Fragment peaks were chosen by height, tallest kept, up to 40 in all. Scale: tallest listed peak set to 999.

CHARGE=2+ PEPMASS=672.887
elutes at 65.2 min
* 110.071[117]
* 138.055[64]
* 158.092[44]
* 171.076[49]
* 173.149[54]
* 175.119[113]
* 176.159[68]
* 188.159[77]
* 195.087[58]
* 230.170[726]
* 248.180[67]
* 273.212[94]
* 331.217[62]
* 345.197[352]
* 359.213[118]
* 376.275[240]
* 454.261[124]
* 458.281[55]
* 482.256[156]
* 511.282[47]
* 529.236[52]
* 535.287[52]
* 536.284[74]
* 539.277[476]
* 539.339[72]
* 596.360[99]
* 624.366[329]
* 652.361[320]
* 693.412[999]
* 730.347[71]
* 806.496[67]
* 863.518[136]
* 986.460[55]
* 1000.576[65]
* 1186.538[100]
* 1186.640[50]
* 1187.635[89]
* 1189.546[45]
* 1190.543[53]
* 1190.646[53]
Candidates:
1) [TMT6plex]-DHGLPGYK[TMT6plex] (very high, 99%)
Elemental formula: C56[13C]8H99N13[15N]2O16; Theoretical neutral mass: 1343.7603 Da; Matched intensity: 74%; Cleavages seen: 7 of 7; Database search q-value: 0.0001; Measured neutral mass: 1343.759 Da; Order not fixed by the main ion series: none
Matched peaks: 110.071 [imm(H)]; 195.087 [int HG]; 230.170 [tag ion]; 345.197 [b1]; 376.275 [y1]; 454.261 [a2]; 482.256 [b2]; 511.282 [a3]; 539.277 [b3]; 539.339 [y2]; 596.360 [y3]; 624.366 [a4]; 652.361 [b4]; 693.412 [y4]; 806.496 [y5]; 863.518 [y6]; 1000.576 [y7]

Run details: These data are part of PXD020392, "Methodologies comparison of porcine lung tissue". Taxon: Sus scrofa domesticus. Experimental condition: material: lung tissue; tmt mix: control and hydrogen sulfide inhalation lung samples; fraction: fraction 4. Digestion of the proteins employed trypsin. Note that the data were acquired on Orbitrap Fusion Lumos with HCD fragmentation.